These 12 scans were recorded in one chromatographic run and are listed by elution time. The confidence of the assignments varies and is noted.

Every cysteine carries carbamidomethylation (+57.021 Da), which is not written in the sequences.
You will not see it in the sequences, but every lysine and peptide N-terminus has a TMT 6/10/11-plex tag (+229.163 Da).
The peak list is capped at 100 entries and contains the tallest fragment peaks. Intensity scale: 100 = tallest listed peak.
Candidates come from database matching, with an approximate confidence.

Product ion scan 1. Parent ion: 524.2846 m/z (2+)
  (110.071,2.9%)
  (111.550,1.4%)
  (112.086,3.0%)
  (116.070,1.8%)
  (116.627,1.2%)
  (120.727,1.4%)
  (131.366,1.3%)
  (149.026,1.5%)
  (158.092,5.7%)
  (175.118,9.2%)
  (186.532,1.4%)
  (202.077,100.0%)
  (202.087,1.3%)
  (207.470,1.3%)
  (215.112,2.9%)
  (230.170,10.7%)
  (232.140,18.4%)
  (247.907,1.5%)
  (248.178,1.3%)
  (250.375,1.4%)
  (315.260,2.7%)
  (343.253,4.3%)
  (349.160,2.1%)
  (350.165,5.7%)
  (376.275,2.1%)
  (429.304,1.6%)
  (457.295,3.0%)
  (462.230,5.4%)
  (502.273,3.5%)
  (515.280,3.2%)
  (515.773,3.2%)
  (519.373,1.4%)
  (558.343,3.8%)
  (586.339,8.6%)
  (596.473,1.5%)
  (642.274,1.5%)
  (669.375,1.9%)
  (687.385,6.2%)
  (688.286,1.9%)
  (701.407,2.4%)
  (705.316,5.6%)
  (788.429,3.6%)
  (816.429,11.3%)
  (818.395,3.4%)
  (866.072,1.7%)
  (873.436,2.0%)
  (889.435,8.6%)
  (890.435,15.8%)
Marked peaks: 175.118: y1, 232.140: y2, 462.230: y4, 705.316: y6, 343.253: b1, 457.295: b2, 586.339: b3, 687.385: b4, 816.429: b5, 158.092: y1-NH3, 215.112: y2-NH3, 688.286: y6-NH3, 669.375: b4-H2O, 315.260: a1, 429.304: a2, 558.343: a3, 788.429: a5, 515.280: parent-H2O^2, 515.773: parent-NH3^2, 112.086: imm R-NH3, 230.170: tag ion
Sequence: INETEGR (probable, 90%)
Calculated monoisotopic mass: 1046.5559 Da | Intensity explained: 40%

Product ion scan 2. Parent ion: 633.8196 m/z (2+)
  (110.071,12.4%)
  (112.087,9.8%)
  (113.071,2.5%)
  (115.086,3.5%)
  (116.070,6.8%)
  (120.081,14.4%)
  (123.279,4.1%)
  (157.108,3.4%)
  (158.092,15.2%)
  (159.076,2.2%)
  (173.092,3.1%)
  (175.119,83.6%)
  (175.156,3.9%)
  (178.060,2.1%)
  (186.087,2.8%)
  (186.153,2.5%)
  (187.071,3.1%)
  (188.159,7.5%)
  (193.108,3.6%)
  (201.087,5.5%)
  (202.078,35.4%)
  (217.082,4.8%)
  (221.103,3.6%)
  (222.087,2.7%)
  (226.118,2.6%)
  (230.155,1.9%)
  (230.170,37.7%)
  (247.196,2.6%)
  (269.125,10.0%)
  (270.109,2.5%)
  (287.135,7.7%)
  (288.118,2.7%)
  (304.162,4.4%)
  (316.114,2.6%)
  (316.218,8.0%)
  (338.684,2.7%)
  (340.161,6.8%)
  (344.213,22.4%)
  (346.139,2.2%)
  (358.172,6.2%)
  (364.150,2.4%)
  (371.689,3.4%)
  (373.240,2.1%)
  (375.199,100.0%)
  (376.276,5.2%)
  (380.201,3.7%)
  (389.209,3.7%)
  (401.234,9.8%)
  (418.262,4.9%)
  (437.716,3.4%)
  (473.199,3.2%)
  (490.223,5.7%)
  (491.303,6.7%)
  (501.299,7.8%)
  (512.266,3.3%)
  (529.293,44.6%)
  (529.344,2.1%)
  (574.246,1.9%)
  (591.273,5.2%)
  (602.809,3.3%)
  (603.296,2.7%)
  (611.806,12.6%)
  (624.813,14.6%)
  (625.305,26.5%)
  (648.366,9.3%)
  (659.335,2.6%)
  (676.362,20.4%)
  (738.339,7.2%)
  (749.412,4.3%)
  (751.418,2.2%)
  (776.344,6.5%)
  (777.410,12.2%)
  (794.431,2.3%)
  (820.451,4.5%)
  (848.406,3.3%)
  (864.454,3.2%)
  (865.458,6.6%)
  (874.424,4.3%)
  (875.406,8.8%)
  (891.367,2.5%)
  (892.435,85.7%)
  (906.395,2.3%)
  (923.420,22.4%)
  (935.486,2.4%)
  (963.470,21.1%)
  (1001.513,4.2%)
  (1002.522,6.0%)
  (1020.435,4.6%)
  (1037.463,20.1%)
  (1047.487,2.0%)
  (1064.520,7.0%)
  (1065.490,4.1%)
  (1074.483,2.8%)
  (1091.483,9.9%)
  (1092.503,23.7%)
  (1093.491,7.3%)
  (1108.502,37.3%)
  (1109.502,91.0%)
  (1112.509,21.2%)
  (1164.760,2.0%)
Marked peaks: 175.119: y1, 304.162: y2, 375.199: y3, 490.223: y4, 591.273: y5, 738.339: y6, 923.420: y8, 344.213: b1, 401.234: b2, 529.293: b3, 676.362: b4, 777.410: b5, 892.435: b6, 963.470: b7, 157.108: y1-H2O, 158.092: y1-NH3, 287.135: y2-NH3, 358.172: y3-NH3, 473.199: y4-NH3, 574.246: y5-NH3, 906.395: y8-NH3, 512.266: b3-NH3, 659.335: b4-NH3, 874.424: b6-H2O, 875.406: b6-NH3, 316.218: a1, 373.240: a2, 501.299: a3, 648.366: a4, 749.412: a5, 624.813: parent-H2O^2, 625.305: parent-NH3^2, 159.076: int DA-CO, 173.092: int AE-CO, 186.087: int GQ, 187.071: int DA, 201.087: int AE, 217.082: int TD, 270.109: int TDA-H2O, 288.118: int TDA, 316.114: int DAE, 346.139: int FTD-H2O, 364.150: int FTD, 112.087: imm R-NH3, 120.081: imm F, 230.170: tag ion
Sequence: NGQFTDAER (secure, 99%)
Calculated monoisotopic mass: 1265.6203 Da | Intensity explained: 60%

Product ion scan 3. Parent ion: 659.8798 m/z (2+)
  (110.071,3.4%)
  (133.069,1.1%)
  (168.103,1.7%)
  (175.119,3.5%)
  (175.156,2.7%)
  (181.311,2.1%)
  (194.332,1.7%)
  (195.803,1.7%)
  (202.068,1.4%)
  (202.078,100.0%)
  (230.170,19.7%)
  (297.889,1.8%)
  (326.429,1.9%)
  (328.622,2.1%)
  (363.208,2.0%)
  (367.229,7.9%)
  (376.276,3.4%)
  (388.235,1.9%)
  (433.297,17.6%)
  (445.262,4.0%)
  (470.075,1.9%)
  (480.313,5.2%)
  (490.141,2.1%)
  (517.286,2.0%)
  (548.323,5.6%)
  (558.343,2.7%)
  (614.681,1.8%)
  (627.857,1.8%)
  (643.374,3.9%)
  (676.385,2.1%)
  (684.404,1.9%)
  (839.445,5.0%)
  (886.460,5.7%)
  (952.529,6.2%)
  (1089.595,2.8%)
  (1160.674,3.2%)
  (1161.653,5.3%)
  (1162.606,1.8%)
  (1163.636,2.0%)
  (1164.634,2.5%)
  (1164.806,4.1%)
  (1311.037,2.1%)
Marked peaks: 376.276: y1, 433.297: y2, 676.385: y4, 839.445: y5, 952.529: y6, 367.229: b1, 480.313: b2, 643.374: b3, 886.460: b5, 110.071: imm H, 230.170: tag ion
Sequence: HIYENGK (favoured, 70%)

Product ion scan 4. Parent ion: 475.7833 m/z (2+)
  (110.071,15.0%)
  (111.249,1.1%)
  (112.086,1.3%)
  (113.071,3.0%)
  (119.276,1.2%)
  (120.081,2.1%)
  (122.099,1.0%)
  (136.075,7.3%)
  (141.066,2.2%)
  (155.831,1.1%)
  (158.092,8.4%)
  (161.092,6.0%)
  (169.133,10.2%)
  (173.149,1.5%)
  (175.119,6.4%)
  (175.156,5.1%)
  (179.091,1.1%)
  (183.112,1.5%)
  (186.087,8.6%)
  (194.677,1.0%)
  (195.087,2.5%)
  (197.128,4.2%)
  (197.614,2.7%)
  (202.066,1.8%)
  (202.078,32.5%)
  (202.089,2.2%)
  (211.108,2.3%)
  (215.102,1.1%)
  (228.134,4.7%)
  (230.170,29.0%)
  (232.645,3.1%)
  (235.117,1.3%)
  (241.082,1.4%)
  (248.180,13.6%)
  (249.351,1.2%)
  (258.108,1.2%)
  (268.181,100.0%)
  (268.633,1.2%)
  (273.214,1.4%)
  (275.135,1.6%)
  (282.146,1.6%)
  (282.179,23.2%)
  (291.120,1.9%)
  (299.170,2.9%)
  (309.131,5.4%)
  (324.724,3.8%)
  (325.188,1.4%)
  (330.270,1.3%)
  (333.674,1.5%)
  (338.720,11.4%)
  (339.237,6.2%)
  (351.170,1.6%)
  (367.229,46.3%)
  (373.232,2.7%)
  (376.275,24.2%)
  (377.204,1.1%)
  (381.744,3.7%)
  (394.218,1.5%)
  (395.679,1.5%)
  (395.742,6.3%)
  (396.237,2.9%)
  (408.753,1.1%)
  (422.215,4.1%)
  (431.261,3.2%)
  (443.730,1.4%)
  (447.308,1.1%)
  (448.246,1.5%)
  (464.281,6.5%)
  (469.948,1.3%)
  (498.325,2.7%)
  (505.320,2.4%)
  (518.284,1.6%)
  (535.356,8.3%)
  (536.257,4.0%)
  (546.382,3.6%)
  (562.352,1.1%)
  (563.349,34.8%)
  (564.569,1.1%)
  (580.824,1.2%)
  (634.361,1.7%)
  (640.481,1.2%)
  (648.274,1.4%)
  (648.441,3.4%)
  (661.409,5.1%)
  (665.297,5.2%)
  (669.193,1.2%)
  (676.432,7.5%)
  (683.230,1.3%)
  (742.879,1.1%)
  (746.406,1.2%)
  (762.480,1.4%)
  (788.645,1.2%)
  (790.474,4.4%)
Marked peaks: none
Sequence: no peptide assigned

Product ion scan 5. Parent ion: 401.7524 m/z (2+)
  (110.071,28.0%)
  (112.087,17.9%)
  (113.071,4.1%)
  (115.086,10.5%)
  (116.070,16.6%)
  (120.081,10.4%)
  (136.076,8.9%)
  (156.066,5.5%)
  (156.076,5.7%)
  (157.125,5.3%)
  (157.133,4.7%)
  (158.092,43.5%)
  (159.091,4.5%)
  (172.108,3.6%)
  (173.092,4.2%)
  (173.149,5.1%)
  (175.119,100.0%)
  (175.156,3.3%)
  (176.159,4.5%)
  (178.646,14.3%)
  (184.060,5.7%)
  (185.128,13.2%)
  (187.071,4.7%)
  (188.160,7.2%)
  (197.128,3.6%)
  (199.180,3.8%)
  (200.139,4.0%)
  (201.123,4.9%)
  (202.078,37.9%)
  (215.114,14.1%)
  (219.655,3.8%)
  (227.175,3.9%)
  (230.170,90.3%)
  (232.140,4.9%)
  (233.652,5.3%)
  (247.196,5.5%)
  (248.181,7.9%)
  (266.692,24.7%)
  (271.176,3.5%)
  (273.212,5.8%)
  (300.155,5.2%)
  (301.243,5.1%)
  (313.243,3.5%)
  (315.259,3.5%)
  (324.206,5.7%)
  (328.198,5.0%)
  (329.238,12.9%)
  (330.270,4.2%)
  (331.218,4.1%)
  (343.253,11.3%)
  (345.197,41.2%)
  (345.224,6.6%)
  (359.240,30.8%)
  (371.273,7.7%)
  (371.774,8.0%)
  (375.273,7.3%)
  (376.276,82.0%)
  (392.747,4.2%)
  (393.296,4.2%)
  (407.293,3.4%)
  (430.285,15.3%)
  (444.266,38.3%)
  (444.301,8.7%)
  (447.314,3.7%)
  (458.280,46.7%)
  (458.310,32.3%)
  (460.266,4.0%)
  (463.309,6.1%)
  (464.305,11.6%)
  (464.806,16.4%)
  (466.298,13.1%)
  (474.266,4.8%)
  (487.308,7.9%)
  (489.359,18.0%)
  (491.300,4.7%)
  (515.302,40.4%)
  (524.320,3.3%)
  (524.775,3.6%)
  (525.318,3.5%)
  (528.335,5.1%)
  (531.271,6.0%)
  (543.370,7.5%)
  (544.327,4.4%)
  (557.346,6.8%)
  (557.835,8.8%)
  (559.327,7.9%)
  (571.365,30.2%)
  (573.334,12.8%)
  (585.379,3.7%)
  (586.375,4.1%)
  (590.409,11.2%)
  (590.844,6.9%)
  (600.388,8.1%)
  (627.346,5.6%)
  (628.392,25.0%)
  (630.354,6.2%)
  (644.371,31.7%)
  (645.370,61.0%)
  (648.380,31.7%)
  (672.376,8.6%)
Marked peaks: none
Sequence: no reliable match

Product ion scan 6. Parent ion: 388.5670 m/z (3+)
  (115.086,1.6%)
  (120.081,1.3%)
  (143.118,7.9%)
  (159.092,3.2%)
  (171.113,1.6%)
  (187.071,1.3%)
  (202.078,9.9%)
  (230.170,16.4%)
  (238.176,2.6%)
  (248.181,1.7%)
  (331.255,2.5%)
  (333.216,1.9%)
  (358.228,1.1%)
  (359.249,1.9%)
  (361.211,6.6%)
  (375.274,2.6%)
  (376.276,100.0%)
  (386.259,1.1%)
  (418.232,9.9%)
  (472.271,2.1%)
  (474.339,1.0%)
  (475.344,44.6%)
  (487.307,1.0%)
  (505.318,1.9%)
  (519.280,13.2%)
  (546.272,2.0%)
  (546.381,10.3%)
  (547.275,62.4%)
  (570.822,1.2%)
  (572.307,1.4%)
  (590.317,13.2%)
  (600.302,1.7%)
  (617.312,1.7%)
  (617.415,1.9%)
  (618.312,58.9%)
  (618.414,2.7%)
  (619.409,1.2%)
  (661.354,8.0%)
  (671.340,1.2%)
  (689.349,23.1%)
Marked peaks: 376.276: y1, 475.344: y2, 238.176: y2^2, 546.381: y3, 617.415: y4, 361.211: b1, 418.232: b2, 547.275: b3, 618.312: b4, 689.349: b5, 359.249: y1-NH3, 600.302: b4-H2O, 671.340: b5-H2O, 333.216: a1, 519.280: a3, 590.317: a4, 661.354: a5, 143.118: int AV-CO, 171.113: int AV, 187.071: int GE, 230.170: tag ion
Sequence: MGEAAVK (probable, 95%)
Calculated monoisotopic mass: 1162.6786 Da | Intensity explained: 90%

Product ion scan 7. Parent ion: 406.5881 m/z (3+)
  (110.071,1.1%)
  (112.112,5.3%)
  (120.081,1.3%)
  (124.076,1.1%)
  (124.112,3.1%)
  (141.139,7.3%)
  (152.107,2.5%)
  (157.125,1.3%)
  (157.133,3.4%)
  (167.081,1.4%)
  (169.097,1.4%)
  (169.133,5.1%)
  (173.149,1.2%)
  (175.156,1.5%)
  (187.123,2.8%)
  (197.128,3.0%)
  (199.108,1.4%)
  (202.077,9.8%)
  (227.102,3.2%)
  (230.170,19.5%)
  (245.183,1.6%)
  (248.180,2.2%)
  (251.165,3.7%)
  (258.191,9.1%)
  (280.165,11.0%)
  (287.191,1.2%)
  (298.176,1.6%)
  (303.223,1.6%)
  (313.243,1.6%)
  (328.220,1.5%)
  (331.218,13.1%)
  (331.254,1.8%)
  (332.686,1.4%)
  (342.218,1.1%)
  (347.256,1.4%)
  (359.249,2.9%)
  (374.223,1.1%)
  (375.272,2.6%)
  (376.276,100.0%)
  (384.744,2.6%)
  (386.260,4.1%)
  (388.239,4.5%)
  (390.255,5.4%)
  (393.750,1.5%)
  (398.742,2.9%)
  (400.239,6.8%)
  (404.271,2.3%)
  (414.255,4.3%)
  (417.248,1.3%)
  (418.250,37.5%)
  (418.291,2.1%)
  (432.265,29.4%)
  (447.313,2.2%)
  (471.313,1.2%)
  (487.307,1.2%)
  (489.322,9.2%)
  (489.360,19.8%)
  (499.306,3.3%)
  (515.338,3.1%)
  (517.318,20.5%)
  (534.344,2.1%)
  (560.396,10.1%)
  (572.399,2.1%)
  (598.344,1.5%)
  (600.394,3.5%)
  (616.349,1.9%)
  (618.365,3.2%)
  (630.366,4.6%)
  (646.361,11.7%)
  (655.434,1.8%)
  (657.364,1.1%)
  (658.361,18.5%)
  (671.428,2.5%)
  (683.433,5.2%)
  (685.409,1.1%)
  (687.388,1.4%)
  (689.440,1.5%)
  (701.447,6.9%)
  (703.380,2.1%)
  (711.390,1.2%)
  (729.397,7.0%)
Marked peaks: 376.276: y1, 489.360: y2, 245.183: y2^2, 560.396: y3, 689.440: y4, 393.750: y5^2, 331.218: b1, 432.265: b2, 658.361: b4, 729.397: b5, 359.249: y1-NH3, 671.428: y4-H2O, 384.744: y5-H2O^2, 414.255: b2-H2O, 711.390: b5-H2O, 303.223: a1, 404.271: a2, 630.366: a4, 199.108: int TP, 227.102: int PE, 230.170: tag ion
Sequence: TTPEALK (probable, 95%)
Calculated monoisotopic mass: 1216.7433 Da | Intensity explained: 50%

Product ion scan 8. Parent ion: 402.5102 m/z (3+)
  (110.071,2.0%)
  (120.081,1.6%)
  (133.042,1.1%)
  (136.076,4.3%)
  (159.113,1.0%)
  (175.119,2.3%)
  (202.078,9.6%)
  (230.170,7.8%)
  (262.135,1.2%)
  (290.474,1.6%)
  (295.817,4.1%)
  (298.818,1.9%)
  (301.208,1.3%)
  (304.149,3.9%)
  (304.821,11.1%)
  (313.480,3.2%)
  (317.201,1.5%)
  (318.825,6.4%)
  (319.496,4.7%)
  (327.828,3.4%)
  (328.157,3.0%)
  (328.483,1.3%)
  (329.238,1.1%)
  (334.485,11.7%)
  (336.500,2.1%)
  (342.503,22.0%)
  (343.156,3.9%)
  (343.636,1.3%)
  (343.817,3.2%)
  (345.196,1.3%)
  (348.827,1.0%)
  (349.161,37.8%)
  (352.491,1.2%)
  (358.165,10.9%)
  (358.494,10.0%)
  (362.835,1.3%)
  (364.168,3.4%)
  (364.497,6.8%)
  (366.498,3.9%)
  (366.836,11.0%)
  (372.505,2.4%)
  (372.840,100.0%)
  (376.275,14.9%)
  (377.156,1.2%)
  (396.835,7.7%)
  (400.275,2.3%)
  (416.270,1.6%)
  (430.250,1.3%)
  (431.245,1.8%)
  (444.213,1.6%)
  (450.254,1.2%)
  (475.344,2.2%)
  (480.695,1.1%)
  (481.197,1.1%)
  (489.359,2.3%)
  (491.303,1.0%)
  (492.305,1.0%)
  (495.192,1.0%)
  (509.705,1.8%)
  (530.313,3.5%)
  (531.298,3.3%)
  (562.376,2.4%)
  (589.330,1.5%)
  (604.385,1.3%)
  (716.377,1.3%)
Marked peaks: none
Sequence: unidentified

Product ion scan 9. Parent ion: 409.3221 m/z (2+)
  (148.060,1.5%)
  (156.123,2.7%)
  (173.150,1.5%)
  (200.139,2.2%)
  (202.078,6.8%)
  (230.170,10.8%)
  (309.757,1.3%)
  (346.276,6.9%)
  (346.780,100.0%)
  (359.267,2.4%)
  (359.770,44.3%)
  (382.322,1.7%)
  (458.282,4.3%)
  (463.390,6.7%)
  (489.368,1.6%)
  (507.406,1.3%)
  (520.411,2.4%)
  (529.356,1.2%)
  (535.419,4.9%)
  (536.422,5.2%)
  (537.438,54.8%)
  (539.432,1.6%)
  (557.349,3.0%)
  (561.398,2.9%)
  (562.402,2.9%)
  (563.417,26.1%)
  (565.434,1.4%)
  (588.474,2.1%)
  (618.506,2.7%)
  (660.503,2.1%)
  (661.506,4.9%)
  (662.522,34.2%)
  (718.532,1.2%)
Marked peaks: none
Sequence: not identified

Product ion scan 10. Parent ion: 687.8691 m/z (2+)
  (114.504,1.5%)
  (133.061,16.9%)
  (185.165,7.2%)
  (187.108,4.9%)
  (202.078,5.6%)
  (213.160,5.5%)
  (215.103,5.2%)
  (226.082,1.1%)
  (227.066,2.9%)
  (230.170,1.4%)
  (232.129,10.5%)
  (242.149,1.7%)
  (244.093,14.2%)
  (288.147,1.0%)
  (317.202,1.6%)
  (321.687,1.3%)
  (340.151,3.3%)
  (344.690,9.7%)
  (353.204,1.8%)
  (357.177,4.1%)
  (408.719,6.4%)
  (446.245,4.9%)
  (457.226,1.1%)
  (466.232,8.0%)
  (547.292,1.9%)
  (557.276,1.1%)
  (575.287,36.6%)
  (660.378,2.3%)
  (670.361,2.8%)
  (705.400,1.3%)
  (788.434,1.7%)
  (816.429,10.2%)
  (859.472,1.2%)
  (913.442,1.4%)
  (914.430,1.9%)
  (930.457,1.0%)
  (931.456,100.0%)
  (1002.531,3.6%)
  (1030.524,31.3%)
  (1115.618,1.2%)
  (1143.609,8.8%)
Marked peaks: 133.061: y1, 232.129: y2, 317.202: b1, 446.245: b2, 575.287: b3, 816.429: b5, 931.456: b6, 1030.524: b7, 1143.609: b8, 215.103: y2-NH3, 557.276: b3-H2O, 670.361: b4-H2O, 913.442: b6-H2O, 914.430: b6-NH3, 547.292: a3, 788.434: a5, 1002.531: a7, 1115.618: a8, 185.165: int VL-CO, 213.160: int VL, 242.149: int LQ, 244.093: int QD, 357.177: int LQD, 230.170: tag ion
Sequence: SEELQDVLVN (secure, 99%)
Calculated monoisotopic mass: 1373.7241 Da | Intensity explained: 83%

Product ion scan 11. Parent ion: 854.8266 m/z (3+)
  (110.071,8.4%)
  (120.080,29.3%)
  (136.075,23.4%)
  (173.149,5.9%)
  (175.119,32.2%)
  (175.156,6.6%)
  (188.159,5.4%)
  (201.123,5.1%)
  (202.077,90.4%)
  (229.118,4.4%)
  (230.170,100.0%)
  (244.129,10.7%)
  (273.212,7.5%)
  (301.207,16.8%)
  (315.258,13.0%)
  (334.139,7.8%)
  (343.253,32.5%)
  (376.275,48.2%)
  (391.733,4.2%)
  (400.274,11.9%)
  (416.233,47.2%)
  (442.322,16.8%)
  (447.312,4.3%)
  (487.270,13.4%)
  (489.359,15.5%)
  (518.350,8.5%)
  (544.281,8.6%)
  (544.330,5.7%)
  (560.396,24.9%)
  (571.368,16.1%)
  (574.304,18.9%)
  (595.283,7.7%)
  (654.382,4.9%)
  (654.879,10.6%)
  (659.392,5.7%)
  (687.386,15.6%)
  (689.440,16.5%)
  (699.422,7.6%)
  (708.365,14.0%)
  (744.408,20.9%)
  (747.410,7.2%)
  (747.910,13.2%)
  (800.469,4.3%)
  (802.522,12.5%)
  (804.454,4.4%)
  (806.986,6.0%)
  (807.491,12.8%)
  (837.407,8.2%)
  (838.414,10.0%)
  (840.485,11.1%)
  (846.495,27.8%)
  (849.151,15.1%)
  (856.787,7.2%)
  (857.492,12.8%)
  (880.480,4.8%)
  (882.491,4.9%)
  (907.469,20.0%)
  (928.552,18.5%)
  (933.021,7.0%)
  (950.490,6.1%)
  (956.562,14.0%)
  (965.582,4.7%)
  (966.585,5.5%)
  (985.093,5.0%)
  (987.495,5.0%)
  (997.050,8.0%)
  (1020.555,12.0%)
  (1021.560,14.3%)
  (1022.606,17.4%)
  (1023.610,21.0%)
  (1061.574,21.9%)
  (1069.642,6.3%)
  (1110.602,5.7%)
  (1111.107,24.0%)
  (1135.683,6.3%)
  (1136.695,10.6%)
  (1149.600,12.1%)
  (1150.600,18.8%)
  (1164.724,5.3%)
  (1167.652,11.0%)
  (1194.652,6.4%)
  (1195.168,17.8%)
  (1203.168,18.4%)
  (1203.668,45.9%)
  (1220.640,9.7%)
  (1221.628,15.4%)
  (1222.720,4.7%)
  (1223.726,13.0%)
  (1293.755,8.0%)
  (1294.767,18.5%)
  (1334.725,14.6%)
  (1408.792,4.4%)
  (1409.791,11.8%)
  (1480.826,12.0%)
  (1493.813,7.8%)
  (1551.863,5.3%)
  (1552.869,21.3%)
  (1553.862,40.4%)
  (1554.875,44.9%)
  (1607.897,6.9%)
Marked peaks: 175.119: y1, 595.283: y5, 708.365: y6, 837.407: y7, 950.490: y8, 654.382: y9^2, 1493.813: y11, 747.410: y11^2, 1110.602: y18^2, 343.253: b1, 442.322: b2, 571.368: b3, 699.422: b4, 800.469: b5, 857.492: b6, 956.562: b7, 1069.642: b8, 806.986: b11^2, 315.258: a1, 849.151: parent-NH3^3, 120.080: imm F, 230.170: tag ion
Sequence: LVEQTGVIGEKIEIGSFER (secure, 98%)
Calculated monoisotopic mass: 2561.4470 Da | Intensity explained: 24%

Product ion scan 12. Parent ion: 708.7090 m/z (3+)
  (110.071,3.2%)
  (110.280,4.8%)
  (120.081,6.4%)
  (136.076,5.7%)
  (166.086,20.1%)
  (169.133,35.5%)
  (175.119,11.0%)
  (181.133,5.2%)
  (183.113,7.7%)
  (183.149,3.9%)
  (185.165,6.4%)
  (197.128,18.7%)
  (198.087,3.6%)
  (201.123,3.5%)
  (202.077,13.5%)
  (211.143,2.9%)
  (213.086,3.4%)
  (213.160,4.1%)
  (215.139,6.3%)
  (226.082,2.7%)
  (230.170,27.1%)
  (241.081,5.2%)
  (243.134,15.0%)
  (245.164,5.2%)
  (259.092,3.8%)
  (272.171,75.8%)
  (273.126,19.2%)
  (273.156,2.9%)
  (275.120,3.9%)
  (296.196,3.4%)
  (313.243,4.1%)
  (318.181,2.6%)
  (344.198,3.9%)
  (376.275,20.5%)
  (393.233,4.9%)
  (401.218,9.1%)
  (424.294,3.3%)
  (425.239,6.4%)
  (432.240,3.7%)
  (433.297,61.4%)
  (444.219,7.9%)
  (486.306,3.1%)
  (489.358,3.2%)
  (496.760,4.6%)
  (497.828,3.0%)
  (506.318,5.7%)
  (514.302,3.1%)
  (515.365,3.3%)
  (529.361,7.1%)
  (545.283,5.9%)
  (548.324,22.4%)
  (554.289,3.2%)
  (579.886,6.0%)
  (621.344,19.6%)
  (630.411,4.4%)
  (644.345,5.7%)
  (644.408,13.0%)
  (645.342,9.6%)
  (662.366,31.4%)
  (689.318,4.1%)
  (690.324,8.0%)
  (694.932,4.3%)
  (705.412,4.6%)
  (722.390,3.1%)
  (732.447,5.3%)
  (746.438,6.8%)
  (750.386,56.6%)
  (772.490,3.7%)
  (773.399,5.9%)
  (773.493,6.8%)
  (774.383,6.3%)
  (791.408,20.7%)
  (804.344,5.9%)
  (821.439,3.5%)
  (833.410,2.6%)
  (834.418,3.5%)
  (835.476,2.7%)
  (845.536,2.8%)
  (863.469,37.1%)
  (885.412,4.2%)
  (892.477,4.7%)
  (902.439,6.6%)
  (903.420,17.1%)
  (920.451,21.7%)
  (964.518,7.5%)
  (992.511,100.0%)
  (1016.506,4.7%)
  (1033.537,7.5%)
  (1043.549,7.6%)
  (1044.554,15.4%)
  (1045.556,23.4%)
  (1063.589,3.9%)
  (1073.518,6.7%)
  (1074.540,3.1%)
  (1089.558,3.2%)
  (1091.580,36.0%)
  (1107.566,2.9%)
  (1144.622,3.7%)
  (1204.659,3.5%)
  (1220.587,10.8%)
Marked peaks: 376.275: y1, 433.297: y2, 548.324: y3, 662.366: y4, 791.408: y5, 920.451: y6, 1033.537: y7, 393.233: b1, 506.318: b2, 621.344: b3, 750.386: b4, 863.469: b5, 992.511: b6, 1091.580: b7, 1204.659: b8, 645.342: y4-NH3, 773.399: y5-H2O, 774.383: y5-NH3, 902.439: y6-H2O, 903.420: y6-NH3, 1016.506: y7-NH3, 722.390: a4, 835.476: a5, 964.518: a6, 1063.589: a7, 185.165: int VI-CO, 213.160: int VI, 215.139: int EL-CO, 241.081: int EE-H2O, 243.134: int EL, 259.092: int EE, 136.076: imm Y, 230.170: tag ion
Sequence: YLDELEVIEENDGK (secure, 99%)
Calculated monoisotopic mass: 2123.1040 Da | Intensity explained: 54%

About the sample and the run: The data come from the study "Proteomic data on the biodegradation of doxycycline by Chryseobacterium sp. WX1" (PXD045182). Sample: Chryseobacterium sp. P567. The sample: strain: WX1; material: cells; time: 24 h; medium: doxycycline degradation medium. The digesting enzyme was trypsin. Instrument used: Orbitrap Exploris 480. Fragmentation used: HCD.